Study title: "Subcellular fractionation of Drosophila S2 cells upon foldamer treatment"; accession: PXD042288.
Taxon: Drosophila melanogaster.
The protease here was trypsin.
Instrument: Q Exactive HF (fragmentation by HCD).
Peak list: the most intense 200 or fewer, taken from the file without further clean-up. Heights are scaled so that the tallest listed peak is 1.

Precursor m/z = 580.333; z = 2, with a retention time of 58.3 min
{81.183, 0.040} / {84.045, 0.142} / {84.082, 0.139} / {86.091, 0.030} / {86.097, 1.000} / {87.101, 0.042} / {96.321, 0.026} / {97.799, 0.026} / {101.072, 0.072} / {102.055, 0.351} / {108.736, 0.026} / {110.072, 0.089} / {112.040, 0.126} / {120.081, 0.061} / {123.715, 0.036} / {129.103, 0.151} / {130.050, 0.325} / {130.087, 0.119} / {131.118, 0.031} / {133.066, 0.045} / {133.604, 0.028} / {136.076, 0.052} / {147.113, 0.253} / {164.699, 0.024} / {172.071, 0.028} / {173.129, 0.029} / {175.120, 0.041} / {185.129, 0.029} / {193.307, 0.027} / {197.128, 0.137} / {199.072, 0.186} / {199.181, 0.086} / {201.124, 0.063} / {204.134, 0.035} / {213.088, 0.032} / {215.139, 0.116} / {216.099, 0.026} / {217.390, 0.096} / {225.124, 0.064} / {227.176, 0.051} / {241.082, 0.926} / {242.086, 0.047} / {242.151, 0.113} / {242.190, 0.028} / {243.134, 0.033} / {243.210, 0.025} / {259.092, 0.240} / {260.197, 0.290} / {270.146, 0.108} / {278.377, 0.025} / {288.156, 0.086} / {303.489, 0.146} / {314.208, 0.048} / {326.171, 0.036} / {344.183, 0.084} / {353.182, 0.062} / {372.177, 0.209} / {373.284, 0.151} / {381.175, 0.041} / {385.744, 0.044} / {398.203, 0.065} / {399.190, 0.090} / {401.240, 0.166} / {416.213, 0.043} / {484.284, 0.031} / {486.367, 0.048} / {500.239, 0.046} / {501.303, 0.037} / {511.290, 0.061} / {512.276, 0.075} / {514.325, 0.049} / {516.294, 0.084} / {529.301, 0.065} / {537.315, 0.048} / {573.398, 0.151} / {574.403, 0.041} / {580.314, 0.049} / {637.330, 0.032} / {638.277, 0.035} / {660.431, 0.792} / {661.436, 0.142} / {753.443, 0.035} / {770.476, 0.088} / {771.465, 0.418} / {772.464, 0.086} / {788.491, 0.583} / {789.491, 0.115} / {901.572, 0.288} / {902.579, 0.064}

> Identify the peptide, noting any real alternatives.
(+42.01)-SELQSSLLLK
Chance of being right: 0.99

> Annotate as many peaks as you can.
immonium L/I: 86.097
b(2)-H2O: 241.082
y(6): 660.431
y(7): 788.491
y(7)-NH3: 771.465
a(1): 102.055
b(1): 130.050
y(2): 260.197
y(8): 901.572
y(1): 147.113
b(2): 259.092
b(3): 372.177
internal-SSLL: 401.240
y(1)-H2O: 129.103
y(5): 573.398
y(3): 373.284
y(6) isotope: 661.436
immonium E-H2O: 84.045
immonium K-NH3: 84.082
y(1)-NH3: 130.087
internal-EL-CO: 215.139
y(7) isotope: 789.491
internal-LQ: 242.151
internal-SSL-H2O: 270.146
y(7)-H2O: 770.476
internal-SSL: 288.156
internal-LL-CO: 199.181
y(7)-NH3 isotope: 772.464
a(3): 344.183
immonium Q: 101.072
internal-EL-H2O: 225.124
y(8) isotope: 902.579
internal-SL: 201.124
internal-LL: 227.176
internal-SLL: 314.208
y(4): 486.367
b(2)-H2O isotope: 242.086
b(4): 500.239
y(7)-H2O++: 385.744
internal-LQSS: 416.213
immonium L/I isotope: 87.101
y(5) isotope: 574.403
internal-EL: 243.134
internal-SL-CO: 173.129
internal-QS: 216.099

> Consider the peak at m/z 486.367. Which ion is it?
The peak at m/z 486.367 comes from y(4), that is, the last 4 residues (LLLK), charge 1+.

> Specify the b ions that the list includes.
b1, b2, b3 and b4.

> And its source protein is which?
E2 ubiquitin-conjugating enzyme (BcDNA:RE63412, Q8SYG3), residues 2 to 11.